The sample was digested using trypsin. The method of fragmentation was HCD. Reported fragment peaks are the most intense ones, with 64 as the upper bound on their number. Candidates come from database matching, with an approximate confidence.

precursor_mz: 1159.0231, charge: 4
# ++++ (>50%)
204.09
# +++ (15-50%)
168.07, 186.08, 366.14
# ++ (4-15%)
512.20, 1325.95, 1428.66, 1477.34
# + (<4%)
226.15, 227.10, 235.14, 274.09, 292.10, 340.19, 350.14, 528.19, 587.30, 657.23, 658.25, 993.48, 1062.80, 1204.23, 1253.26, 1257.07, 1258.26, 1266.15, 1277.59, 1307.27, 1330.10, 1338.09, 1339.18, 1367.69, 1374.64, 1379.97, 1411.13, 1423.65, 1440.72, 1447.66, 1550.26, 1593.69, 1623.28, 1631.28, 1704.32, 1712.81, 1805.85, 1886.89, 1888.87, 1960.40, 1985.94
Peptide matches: none found